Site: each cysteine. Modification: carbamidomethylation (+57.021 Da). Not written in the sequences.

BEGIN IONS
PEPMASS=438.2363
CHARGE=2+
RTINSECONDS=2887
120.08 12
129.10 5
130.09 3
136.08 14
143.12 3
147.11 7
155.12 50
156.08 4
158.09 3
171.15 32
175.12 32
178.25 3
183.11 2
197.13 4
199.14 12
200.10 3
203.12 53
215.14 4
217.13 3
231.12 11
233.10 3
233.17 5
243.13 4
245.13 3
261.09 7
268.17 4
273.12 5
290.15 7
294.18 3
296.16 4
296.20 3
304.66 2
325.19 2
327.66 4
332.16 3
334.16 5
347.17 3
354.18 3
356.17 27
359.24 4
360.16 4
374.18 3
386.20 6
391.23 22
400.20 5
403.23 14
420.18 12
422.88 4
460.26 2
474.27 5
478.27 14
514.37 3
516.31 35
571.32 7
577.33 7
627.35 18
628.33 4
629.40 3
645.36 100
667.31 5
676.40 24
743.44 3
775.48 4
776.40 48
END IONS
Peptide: VMELLDR, probability 75% or VMELIDR, probability 20%
Precursor neutral mass: 874.458 Da
Assignments, taking the likeliest candidate: 158.09 y1-NH3+ | 175.12 y1+ | 203.12 a2+ | 215.14 int(EL-CO) | 231.12 b2+ | 233.10 int(ME-CO) | 243.13 int(EL) | 261.09 int(ME) | 273.12 y2-NH3+ | 290.15 y2+ | 332.16 a3+ | 360.16 b3+ | 374.18 int(MEL) | 386.20 y3-NH3+ | 403.23 y3+ | 516.31 y4+ | 627.35 y5-H2O+ | 628.33 y5-NH3+ | 645.36 y5+ | 776.40 y6+
Another precursor seems to contribute: VVVVSPFK (2+), giving 147.11 y1+ | 199.14 b2+ | 294.18 y2+ | 391.23 y3+ | 478.27 y4+ | 577.33 y5+ | 676.40 y6+ | 775.48 y7+

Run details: The sample was prepared from Moorella thermoacetica ATCC 39073. Sample conditions: strain: ATCC 39073. The peptides come from proteins digested with trypsin. MS/MS on Orbitrap Fusion Lumos, fragmentation by HCD.